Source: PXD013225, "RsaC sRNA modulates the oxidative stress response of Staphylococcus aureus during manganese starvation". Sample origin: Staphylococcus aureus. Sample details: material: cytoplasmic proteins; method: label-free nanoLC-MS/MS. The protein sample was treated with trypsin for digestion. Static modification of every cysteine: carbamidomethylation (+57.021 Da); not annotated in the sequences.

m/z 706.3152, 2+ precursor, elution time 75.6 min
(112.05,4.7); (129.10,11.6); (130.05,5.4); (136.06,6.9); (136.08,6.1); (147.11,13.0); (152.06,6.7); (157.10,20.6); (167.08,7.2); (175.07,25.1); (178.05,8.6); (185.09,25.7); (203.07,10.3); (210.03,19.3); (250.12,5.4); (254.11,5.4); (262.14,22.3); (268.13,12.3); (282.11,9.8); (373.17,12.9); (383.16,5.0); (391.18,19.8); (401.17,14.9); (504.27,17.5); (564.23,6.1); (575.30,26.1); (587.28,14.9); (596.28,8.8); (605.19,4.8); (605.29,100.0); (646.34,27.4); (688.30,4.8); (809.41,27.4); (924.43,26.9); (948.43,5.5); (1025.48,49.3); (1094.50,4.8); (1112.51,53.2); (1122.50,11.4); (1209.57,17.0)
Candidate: DSPSTDYAAIEDK 99%
Mass error: +0.6 ppm
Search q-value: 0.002
Protein: GMP synthase [glutamine-hydrolyzing] (guaA, P64296)
Location: 150-162
Species: Staphylococcus aureus
Precursor neutral mass: 1410.616 Da
Cleavage: one end was not made by the enzyme
Order not shown by the fragments: D1-S2
Fragment matches:
(112.05,4.7) = n/a; (129.10,11.6) = y(1)-H2O; (130.05,5.4) = n/a; (136.06,6.9) = n/a; (136.08,6.1) = immonium Y; (147.11,13.0) = y(1); (152.06,6.7) = n/a; (157.10,20.6) = SP-CO internal; (167.08,7.2) = SP-H2O internal; (175.07,25.1) = a(2); (178.05,8.6) = n/a; (185.09,25.7) = SP internal; (203.07,10.3) = b(2); (210.03,19.3) = n/a; (250.12,5.4) = n/a; (254.11,5.4) = n/a; (262.14,22.3) = y(2); (268.13,12.3) = n/a; (282.11,9.8) = b(3)-H2O; (373.17,12.9) = y(3)-H2O; (383.16,5.0) = n/a; (391.18,19.8) = y(3); (401.17,14.9) = PSTD internal; (504.27,17.5) = y(4); (564.23,6.1) = PSTDY internal; (575.30,26.1) = y(5); (587.28,14.9) = n/a; (596.28,8.8) = y(11)-H2O++; (605.19,4.8) = n/a; (605.29,100.0) = y(11)++; (646.34,27.4) = y(6); (688.30,4.8) = n/a; (809.41,27.4) = y(7); (924.43,26.9) = y(8); (948.43,5.5) = n/a; (1025.48,49.3) = y(9); (1094.50,4.8) = y(10)-H2O; (1112.51,53.2) = y(10); (1122.50,11.4) = n/a; (1209.57,17.0) = y(11)